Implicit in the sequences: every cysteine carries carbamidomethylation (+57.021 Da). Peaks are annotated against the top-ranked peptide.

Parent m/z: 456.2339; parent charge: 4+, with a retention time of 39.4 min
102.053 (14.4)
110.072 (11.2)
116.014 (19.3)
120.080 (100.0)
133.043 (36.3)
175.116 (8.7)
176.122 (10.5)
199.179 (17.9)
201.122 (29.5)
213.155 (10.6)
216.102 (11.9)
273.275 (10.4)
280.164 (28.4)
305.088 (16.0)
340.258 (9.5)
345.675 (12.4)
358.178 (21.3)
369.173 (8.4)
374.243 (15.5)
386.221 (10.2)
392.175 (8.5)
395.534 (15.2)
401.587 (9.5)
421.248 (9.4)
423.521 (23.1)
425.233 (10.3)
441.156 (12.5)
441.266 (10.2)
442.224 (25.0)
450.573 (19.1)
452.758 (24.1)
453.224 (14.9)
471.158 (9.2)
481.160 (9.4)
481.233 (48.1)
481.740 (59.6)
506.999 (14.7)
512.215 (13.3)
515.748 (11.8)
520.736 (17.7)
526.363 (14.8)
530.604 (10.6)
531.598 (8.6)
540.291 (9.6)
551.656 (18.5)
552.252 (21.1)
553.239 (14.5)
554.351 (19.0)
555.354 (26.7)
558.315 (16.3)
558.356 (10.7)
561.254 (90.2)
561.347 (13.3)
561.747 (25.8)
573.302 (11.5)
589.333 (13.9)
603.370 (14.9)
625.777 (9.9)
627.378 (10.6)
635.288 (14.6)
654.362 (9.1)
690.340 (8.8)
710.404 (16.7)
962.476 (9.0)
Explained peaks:
y1 +R 175.116
y3 +FV 421.248
y4 +H 558.315
y8^2+ 481.233
y9^2+ +C 561.254
y10^3+ +F 423.521
b3 +LIL 340.258
b5 +DV 554.351
y9-H2O^2+ 552.252
y10-H2O^2+ 625.777
a2 199.179
int CGS 305.088
int ILDV 441.266
immonium H 110.072
immonium F 120.080
immonium C(cam) 133.043
Putative peptide: LILDVFCGSQMHFVR
Probability correct: 99%
Elemental formula: C82H128N22O21S2 | Error: -0.0 ppm | Intensity explained: 38% | Cleavages seen: 7 of 14 | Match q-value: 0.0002 | Source protein: Glucose-6-phosphate 1-dehydrogenase (G6PD, P11413) | Protein's organism: Homo sapiens | Precursor neutral mass: 1820.906 Da

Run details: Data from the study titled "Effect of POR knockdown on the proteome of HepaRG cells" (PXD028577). organism=Homo sapiens. Proteomic effects of CRISPR/Cas9-mediated POR knockdown in the human hepatic cell line HepaRG were studied. Two independent POR knockdown lines were compared with a vector control line using label-free LC-MS/MS, with three biological replicates each. Conditions of this sample: strain: HepaRG; material: differentiated HepaRG cells. For digestion, trypsin was used. Run on 6550 iFunnel Q-TOF LC/MS.